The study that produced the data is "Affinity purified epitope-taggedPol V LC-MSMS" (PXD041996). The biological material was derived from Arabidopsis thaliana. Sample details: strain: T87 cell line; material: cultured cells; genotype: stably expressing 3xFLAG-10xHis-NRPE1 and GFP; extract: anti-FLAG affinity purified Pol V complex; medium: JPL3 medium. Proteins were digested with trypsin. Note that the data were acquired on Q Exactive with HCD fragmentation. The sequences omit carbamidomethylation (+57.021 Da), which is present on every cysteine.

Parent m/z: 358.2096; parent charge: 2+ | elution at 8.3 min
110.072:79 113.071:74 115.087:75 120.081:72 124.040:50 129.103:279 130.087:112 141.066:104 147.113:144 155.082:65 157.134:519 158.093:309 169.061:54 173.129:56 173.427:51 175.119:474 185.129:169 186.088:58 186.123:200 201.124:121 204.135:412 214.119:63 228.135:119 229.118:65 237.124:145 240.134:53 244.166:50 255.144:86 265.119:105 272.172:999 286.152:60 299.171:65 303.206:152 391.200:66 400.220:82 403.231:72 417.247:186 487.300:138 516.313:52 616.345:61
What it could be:
* NAINVGK - confident
Mods: none
Formula: C30H54N10O10
Precursor mass error: +3.1 ppm
Share of listed intensity explained: 34%
Backbone bonds with an ion: 5 of 6
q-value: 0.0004
From protein: Protein RISC-INTERACTING CLEARING 3'-5' EXORIBONUCLEASE 2 (RICE2, Q9FNG3)
Location: 133-139
Organism: Arabidopsis thaliana
Observed mass: 714.405 Da
Explained peaks: [(204.135, "y(2)"), (158.093, "a(2)"), (129.103, "y(1)-H2O"), (186.123, "y(2)-H2O"), (417.247, "y(4)"), (303.206, "y(3)"), (147.113, "y(1)"), (130.087, "y(1)-NH3"), (400.220, "y(4)-NH3"), (299.171, "b(3)"), (186.088, "b(2)"), (169.061, "b(2)-NH3")]